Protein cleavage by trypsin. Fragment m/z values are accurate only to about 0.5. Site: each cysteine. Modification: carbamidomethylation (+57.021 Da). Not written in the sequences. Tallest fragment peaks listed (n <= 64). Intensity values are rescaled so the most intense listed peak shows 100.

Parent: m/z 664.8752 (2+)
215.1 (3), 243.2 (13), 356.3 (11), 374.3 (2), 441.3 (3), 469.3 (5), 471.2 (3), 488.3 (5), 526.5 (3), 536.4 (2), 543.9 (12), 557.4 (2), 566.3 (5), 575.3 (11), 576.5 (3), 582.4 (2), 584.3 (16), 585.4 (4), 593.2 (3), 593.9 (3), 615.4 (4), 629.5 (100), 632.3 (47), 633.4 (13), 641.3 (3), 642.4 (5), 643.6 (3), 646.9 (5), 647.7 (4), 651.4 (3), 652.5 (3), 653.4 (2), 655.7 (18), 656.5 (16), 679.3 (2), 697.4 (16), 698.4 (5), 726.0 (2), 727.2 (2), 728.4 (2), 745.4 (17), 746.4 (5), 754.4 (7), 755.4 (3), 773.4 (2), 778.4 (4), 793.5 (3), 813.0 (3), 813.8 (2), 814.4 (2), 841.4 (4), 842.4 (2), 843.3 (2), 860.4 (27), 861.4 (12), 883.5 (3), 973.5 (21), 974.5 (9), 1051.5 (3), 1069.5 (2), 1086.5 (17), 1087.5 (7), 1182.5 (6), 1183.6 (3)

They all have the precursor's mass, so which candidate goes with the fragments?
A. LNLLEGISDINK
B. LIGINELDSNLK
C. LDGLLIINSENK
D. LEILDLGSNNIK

D, LEILDLGSNNIK. Series b and y, matched ions: 4 for A, 4 for B, 1 for C and 18 for D.

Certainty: confident
Interpreted peaks:
374.3,y3+ +NIK
488.3,y4+ +N
575.3,y5+ +S
632.3,y6+ +G
745.4,y7+ +L
860.4,y8+ +D
973.5,y9+ +L
1086.5,y10+ +I
543.9,y10++
469.3,b4+
584.3,b5+ +D
697.4,b6+ +L
754.4,b7+ +G
841.4,b8+ +S
1182.5,b11+ +NNI
471.2,y4-NH3+
557.4,y5-H2O+
843.3,y8-NH3+
566.3,b5-H2O+
679.3,b6-H2O+
1051.5,b10-H2O+
215.1,a2+
441.3,a4+
243.2,b2+ or y2-NH3+
356.3,b3+ or y3-H2O+
655.7,parent-H2O++
576.5,y5+ isotope
585.4,b5+ isotope
633.4,y6+ isotope
698.4,b6+ isotope
746.4,y7+ isotope
755.4,b7+ isotope
861.4,y8+ isotope
974.5,y9+ isotope
1087.5,y10+ isotope
1183.6,b11+ isotope